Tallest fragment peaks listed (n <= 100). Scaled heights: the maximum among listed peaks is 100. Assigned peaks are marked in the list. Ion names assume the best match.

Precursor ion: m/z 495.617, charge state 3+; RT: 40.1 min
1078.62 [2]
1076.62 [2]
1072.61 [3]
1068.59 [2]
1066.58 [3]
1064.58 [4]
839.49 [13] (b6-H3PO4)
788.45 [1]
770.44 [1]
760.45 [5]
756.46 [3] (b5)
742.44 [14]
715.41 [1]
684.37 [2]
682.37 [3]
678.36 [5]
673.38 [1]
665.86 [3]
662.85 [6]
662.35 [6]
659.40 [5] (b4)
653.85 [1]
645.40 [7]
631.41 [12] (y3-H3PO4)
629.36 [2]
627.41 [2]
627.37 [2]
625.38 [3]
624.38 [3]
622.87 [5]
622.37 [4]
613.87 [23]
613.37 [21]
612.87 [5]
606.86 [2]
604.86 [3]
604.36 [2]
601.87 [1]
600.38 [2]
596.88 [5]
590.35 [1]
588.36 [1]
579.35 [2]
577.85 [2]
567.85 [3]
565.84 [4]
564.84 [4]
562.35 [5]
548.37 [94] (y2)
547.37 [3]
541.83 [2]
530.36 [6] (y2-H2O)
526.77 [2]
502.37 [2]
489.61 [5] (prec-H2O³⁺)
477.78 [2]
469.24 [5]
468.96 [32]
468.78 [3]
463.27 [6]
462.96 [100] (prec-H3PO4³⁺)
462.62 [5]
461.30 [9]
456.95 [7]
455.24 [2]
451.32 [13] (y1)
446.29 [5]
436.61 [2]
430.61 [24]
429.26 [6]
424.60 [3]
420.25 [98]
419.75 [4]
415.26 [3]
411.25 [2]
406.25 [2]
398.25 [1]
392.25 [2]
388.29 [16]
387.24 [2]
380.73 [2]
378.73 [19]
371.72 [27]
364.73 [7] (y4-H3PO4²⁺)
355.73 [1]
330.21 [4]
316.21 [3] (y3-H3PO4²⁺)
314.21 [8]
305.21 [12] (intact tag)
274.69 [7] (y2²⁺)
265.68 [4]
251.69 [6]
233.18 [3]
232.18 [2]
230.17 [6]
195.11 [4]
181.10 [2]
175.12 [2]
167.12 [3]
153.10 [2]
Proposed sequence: (tmtpro)-GSPLPT(ph)PK(tmtpro)
Estimated probability: 98%
Alternatives: nothing close
Formula: C52[13C]14H112N11[15N]4O20P; Species: Homo sapiens; Observed mass: 1483.829 Da; Stretches of unproven order: G1-L4

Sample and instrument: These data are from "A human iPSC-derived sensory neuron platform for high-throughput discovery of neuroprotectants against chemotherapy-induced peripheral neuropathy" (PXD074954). organism=Homo sapiens. Cleaved with trypsin. Precursors were fragmented using HCD; instrument: Orbitrap Ascend.